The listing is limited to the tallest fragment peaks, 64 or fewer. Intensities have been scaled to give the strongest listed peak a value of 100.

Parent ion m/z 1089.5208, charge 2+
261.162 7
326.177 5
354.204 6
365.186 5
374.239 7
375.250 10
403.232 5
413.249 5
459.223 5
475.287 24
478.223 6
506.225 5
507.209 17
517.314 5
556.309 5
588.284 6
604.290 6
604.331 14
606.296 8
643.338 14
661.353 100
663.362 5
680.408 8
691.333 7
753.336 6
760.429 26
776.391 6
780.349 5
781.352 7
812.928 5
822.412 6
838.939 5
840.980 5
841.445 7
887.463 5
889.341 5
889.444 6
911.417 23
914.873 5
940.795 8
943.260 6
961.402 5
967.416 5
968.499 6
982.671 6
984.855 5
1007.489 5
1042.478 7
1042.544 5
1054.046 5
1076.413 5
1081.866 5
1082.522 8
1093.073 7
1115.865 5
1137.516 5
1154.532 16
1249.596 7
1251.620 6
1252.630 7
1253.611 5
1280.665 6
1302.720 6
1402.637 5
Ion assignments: 374.239 y4 | 475.287 y5 +T | 604.331 y6 +E | 661.353 y7 +G | 760.429 y8 +V | 911.417 y9 +C[Trioxidation] | 1251.620 y12 +NIL | 459.223 b5 | 606.296 b6 +F | 780.349 b7 +C[Propionamide] | 1154.532 b10 +FNI | 643.338 y7-H2O | 1007.489 y10-NH3 | 691.333 y13-NH3 2+ | 588.284 b6-H2O | 1137.516 b10-NH3 | 1249.596 b11-H2O | 1252.630 y12 iso1
Call: SVSQGFC[Propionamide]FNILC[Trioxidation]VGETGLGK (probable)
Modifications: propionamide on C7 and trioxidation on C12 | Calculated monoisotopic mass: 2177.0133 Da | Intensity explained: 51% | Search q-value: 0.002 | Protein: Septin-6 (SEPTIN6, Q14141) | Residues: 36-55

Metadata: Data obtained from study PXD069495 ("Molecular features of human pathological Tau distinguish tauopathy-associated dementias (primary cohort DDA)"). The biological material was derived from Homo sapiens. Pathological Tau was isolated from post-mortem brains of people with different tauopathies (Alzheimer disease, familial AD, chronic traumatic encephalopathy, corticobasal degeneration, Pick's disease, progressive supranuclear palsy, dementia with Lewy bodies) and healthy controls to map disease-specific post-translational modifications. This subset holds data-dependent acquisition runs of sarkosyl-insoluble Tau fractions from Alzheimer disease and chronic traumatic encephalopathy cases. Conditions of this sample: material: cerebral cortex; clinical group: Alzheimer disease; extract: sarkosyl-insoluble fraction. Digested with trypsin. Data were collected on timsTOF Pro.